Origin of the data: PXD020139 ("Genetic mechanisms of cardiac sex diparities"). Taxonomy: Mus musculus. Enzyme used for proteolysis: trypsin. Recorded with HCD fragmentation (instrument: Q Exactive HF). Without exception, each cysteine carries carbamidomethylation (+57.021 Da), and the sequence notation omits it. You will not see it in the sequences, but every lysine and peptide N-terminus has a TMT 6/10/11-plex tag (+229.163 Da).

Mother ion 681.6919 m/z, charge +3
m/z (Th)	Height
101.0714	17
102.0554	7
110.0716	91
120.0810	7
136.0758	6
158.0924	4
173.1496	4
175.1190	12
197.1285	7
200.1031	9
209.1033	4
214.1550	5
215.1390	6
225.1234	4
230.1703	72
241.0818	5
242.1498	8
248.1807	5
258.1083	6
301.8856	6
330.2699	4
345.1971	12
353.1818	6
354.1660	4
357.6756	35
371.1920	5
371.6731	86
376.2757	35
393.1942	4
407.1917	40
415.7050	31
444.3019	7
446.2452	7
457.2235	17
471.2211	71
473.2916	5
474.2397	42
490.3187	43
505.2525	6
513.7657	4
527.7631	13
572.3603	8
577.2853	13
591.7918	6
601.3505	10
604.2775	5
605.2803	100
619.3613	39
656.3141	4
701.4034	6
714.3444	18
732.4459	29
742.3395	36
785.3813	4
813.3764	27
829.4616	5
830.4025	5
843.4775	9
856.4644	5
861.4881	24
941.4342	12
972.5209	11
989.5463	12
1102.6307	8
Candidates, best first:
1) DEMHAQLQELENK	99%
PTMs: only the fixed ones | Calculated monoisotopic mass: 2042.0508 Da | Bond coverage: 12 of 12 | Measured neutral mass: 2042.054 Da
What each peak is: 605.28 is b3, 110.07 is Imm-H, 371.67 is b4 2+, 230.17 is tag ion, 471.22 is b6 2+, 490.32 is y2, 474.24 is b2, 407.19 is b5 2+, 619.36 is y3, 742.34 is b4, 376.28 is y1, 732.45 is y4, 813.38 is b5, 861.49 is y5, 714.34 is a4, 101.07 is Imm-Q, 577.29 is a3, 527.76 is b7 2+, 941.43 is b6, 989.55 is y6, 345.20 is b1, 972.52 is y6-NH3, 601.35 is y3-H2O, 200.10 is AQ internal, 843.48 is y5-H2O, 1102.63 is y7, 242.15 is QL internal, 102.06 is Imm-E, 446.25 is a2, 258.11 is QE internal, 353.18 is LQE-H2O internal, 591.79 is b8 2+, 214.16 is QL-CO internal, 473.29 is y2-NH3, 371.19 is LQE internal, 785.38 is a5, 656.31 is b9 2+, 209.10 is HA internal